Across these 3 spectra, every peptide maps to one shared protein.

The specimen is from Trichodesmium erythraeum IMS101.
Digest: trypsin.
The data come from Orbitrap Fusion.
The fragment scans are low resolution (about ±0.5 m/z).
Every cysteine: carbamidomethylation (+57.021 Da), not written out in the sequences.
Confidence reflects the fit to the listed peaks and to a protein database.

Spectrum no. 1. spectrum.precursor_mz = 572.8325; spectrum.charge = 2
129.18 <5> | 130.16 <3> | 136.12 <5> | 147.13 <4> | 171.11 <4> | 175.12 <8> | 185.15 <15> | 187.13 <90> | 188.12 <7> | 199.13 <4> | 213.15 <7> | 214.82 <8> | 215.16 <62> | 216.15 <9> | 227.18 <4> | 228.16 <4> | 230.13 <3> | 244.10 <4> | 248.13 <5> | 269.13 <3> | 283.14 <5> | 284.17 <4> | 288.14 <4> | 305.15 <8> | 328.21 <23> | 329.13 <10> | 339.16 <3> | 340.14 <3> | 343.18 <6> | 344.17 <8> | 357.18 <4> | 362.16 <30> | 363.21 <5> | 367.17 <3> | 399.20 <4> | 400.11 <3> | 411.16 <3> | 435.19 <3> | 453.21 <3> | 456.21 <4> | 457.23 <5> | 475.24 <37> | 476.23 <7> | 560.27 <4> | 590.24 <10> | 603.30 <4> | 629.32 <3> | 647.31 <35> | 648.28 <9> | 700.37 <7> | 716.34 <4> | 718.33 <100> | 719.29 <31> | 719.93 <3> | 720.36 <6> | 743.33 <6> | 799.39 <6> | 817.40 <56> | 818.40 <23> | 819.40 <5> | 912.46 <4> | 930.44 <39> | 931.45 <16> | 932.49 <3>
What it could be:
#1 TLLVAGDIGGTK (0.99)
Ion assignments:
y8 718.33
a2 187.13
b2 215.16
y9 817.40
y10 930.44
y5 475.24
y7 647.31
y8 M+1 719.29
y4 362.16
b3 328.21
y9 M+1 818.40
y10 M+1 931.45
y6 590.24
y7 M+1 648.28
y4-H2O 344.17
y3 305.15
y5 M+1 476.23
y8-H2O 700.37
y9-H2O 799.39
y4 M+1 363.21
y2 248.13
a4 399.20
y3-NH3 288.14
y1 147.13
y10-H2O 912.46
y7-H2O 629.32
y2-H2O 230.13

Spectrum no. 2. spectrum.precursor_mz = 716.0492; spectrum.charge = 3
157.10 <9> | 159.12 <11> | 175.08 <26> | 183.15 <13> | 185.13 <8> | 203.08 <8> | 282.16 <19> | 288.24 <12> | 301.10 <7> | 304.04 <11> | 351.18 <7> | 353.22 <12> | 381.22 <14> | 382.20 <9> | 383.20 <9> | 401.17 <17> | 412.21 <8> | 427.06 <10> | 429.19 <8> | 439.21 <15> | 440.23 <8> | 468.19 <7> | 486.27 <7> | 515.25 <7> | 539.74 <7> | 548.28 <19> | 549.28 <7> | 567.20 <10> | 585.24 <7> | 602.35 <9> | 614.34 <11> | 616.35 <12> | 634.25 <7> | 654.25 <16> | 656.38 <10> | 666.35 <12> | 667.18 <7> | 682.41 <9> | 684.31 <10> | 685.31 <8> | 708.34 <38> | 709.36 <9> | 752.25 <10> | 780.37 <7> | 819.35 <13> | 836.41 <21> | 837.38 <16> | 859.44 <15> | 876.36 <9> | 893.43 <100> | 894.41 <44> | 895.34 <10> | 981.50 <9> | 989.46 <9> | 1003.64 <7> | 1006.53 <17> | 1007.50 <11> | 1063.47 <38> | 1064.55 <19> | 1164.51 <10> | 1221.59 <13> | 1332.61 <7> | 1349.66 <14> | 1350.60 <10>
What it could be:
#1 SDTPIAVIGAGTGLGQCFLIR (0.99)
Ion assignments:
y7 893.43
y7 M+1 894.41
y9 1063.47
y5 708.34
y1 175.08
y6 836.41
y9 M+1 1064.55
y4 548.28
b4 or y3 401.17
y8 1006.53
y13 1349.66
y6-NH3 819.35
y11 1221.59
b7-H2O or y13-H2O++ 666.35
y2 288.24
y8 M+1 1007.50
b3 304.04
y13 M+1 1350.60
b7 684.31
b6-H2O 567.20
y10 1164.51
y8-NH3 989.46
y5 M+1 709.36
y7-NH3 876.36
y11-H2O++ 602.35
y1-H2O 157.10
b2-H2O 185.13
b2 203.08
b6 585.24
y4 M+1 549.28
b8-NH3 780.37
a5 486.27
y13-NH3 1332.61

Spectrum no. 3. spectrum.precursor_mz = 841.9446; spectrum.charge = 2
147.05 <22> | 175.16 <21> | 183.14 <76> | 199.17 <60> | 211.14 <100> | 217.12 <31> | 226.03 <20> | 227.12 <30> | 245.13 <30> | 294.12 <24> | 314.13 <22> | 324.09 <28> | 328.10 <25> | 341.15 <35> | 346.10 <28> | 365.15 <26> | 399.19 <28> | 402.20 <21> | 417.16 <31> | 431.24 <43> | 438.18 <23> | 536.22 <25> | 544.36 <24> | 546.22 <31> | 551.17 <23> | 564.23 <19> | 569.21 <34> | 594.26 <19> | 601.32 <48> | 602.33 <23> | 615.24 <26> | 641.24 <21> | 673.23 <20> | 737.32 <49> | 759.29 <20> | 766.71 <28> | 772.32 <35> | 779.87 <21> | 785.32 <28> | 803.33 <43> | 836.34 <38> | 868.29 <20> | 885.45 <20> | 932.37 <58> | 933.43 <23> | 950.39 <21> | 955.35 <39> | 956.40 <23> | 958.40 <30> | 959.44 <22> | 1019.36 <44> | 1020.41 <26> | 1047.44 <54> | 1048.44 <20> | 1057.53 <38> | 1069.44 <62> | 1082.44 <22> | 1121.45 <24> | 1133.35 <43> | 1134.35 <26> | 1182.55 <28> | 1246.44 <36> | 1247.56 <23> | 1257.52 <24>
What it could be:
#1 IIPLINSGSFM(ox)EAFK (0.99)
Ion assignments:
a2 199.17
y8 932.37
y9 1019.36
y10 1133.35
y11 1246.44
b2 227.12
y14++ 785.32
b3 324.09
y3 365.15
y9 M+1 1020.41
y10 M+1 1134.35
y2 294.12
y7++ 438.18
y11 M+1 1247.56
y8 M+1 933.43
y1 147.05
y5 641.24

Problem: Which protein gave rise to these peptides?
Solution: Glucokinase (glk, Q117X6).

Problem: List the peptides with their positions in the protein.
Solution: TLLVAGDIGGTK (2-13), SDTPIAVIGAGTGLGQCFLIR (139-159), IIPLINSGSFMEAFK (303-317).

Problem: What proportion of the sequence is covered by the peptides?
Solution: 48 of 351 amino acid residues (14%).